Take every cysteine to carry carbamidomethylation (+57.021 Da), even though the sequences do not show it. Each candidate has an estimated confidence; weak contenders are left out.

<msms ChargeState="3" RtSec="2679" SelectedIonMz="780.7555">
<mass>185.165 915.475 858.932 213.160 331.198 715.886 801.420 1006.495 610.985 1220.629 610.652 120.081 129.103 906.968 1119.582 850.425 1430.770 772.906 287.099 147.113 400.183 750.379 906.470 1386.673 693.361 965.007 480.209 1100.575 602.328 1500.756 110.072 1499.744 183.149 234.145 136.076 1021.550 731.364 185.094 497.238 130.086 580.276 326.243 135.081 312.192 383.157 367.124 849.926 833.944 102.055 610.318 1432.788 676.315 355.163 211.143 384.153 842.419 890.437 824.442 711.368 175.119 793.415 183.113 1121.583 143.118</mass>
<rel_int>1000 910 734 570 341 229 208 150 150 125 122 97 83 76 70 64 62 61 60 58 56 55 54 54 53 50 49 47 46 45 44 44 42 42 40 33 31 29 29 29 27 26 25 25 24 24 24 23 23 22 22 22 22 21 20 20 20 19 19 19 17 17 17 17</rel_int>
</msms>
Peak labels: 331.198 (y3) | 715.886 (y12 2+) | 801.420 (y14 2+) | 1006.495 (y8) | 1220.629 (y10) | 120.081 (imm F) | 129.103 (y1-H2O) | 906.968 (y16-NH3 2+ isotope) | 1119.582 (y9) | 1430.770 (y12) | 772.906 (y13 2+) | 147.113 (y1) | 906.470 (y16-NH3 2+) | 602.328 (y5) | 234.145 (y2) | 731.364 (y6) | 130.086 (y1-NH3) | 326.243 (internal LVI) | 312.192 (internal PIT) | 849.926 (y15-NH3 2+) | 102.055 (imm E)
Possible peptides:
* NGKLVINGNPITIFQERDPSK | 90%
Modified residues: none; Formula: C103H170N30O32; Monoisotopic mass: 2339.2597 Da; Bonds covered: 11 of 20; Source protein: Glyceraldehyde-3-phosphate dehydrogenase (GAPDH, P04406); Protein's organism: Homo sapiens; Stretches of unproven order: N1-N7, P10-I11, F14-Q15, R17-D18

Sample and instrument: Sample origin: Homo sapiens. The study characterises proteins secreted by human primary macrophages when the non-canonical caspase-4/5 inflammasome is activated by intracellular LPS. Secretomes of LPS-transfected and untreated macrophages were split into an extracellular vesicle fraction (retained above 100 kDa) and a rest-secretome fraction (flow-through concentrated over 10 kDa), and both were analysed by proteomics. The sample: material: macrophage secretome; strain: primary macrophages; method: LC-MS/MS, Q Exactive. Fragmentation was done with HCD.